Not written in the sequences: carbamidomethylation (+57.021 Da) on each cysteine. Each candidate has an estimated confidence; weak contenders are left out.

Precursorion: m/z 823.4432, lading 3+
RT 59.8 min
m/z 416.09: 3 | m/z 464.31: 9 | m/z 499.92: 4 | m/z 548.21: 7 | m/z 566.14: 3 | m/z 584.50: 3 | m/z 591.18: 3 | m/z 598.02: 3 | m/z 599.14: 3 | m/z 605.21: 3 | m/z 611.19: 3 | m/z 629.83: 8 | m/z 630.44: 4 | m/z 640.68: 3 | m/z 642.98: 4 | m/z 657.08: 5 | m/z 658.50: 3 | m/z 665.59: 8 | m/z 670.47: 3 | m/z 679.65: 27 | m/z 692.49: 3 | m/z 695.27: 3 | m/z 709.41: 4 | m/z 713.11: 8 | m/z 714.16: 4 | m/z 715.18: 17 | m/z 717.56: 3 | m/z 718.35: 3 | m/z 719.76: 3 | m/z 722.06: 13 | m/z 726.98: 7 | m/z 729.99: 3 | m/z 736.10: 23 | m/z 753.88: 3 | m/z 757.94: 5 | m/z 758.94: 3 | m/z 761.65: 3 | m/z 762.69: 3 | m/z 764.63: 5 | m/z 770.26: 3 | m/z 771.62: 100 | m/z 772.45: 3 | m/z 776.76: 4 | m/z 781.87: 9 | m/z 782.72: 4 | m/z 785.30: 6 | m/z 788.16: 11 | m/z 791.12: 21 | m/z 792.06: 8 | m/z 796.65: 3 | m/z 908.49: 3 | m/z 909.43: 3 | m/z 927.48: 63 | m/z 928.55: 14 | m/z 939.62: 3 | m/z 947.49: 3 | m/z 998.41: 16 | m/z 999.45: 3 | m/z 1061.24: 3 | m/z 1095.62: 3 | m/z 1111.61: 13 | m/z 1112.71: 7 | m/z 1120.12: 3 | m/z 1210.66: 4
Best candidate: no peptide assigned
Observed mass: 2467.308 Da

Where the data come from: Organism: Bos taurus. enzyme=trypsin. Spectrometer: LTQ Orbitrap Velos. Low-resolution MS/MS; allow 0.5 m/z on fragment masses.